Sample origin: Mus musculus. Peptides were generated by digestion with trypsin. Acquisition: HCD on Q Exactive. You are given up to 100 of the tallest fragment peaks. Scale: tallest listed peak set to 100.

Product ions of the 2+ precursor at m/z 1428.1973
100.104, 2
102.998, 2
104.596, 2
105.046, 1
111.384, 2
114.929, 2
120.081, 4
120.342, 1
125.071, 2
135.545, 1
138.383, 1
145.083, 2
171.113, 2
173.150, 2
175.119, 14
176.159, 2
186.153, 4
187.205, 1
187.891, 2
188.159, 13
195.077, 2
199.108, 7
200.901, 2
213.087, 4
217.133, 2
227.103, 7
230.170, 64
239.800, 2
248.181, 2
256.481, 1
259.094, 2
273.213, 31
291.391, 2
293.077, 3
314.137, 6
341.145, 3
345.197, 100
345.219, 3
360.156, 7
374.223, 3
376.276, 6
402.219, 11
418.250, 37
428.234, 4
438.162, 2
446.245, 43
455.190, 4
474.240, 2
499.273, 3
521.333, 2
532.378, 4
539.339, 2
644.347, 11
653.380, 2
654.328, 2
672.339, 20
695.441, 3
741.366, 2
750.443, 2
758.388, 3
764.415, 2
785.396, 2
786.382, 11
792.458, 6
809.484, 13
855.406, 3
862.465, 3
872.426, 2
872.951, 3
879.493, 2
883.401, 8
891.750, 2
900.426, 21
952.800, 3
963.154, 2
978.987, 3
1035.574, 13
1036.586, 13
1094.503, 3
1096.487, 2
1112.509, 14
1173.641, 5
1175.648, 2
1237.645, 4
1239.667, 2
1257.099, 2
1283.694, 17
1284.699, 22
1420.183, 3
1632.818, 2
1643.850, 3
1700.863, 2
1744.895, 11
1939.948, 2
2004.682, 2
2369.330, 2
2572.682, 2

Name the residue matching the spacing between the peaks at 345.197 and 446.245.
The residue matching the gap of 101.048 is threonine (T), residue mass 101.048.

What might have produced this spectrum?
(tmt)-DTPENNPDTPFDFTPENYK(tmt)R, very high, 99%

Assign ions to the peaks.
ion	m/z
b1	345.197
tag ion	230.170
b2	446.245
a2	418.250
y8 M+1	1284.699
b6	900.426
b4	672.339
y8	1283.694
y1	175.119
b8	1112.509
y6 M+1	1036.586
y6	1035.574
y4	809.484
b5	786.382
a4	644.347
b6-NH3	883.401
TP internal	199.108
PFD internal	360.156
PE internal	227.103
y4-NH3	792.458
PDT internal	314.137
PENN internal	455.190
b2-H2O	428.234
PD internal	213.087
y2	532.378
Imm-F	120.081
PEN internal	341.145
a5	758.388
y3	695.441
b8-H2O	1094.503
ENYK(tmt) internal	764.415
b4-H2O	654.328
a6	872.426
YK(tmt) internal	521.333
TP-CO internal	171.113